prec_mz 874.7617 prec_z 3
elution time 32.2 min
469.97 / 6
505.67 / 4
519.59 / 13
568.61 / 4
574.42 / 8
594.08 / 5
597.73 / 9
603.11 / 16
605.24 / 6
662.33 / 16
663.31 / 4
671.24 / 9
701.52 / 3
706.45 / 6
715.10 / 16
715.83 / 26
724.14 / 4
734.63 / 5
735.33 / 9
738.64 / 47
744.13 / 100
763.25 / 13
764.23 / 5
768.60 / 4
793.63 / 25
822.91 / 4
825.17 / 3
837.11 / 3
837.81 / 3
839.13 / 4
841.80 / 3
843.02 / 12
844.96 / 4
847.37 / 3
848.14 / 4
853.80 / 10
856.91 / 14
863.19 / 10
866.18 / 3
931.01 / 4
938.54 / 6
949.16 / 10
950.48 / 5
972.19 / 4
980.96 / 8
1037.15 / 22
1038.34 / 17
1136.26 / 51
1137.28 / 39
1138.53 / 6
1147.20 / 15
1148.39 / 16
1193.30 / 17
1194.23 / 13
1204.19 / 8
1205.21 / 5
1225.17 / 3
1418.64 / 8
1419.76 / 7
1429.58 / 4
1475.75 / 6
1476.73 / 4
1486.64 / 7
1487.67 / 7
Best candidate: [+229.1629]-TGP[+15.9949]P[+15.9949]GPP[+15.9949]GVVGPQGPTGETGPM[+15.9949]GER
Match probability: 50%
Competing matches: [+229.1629]-TGP[+15.9949]P[+15.9949]GPP[+15.9949]GVVGPQGPTGETGP[+15.9949]MGER (prob. 10%); [+229.1629]-TGPP[+15.9949]GP[+15.9949]P[+15.9949]GVVGPQGPTGETGPM[+15.9949]GER (prob. 5%)
Neutral mass: 2621.263 Da
Fragment assignments, assuming the first:
- 603.11: y12++
- 671.24: b5+
- 715.10: y14++
- 738.64: b14++
- 744.13: y15++
- 763.25: y7+
- 764.23: y7+ isotope
- 793.63: y16++
- 843.02: y17++
- 856.91: b17-H2O++
- 863.19: b7-H2O+
- 949.16: y9+
- 980.96: b19++
- 1037.15: b9+
- 1038.34: b9+ isotope
- 1136.26: b10+
- 1137.28: b10+ isotope
- 1147.20: y11+
- 1193.30: b11+
- 1194.23: b11+ isotope
- 1204.19: y12+
- 1205.21: y12+ isotope
- 1418.64: b13+
- 1419.76: b13+ isotope
- 1429.58: y14+

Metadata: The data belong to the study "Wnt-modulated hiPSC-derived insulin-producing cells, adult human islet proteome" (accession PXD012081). Biological source: Homo sapiens. Experimental condition: run type: fraction series; material: hiPSC-derived pancreatic endocrine cells and adult pancreatic islets (mixed in TMT pool); extract: basic pH reversed-phase peptide fraction. For digestion, trypsin was used. Instrument: Orbitrap Fusion, CID. Expect fragment mass errors of up to 0.5 m/z.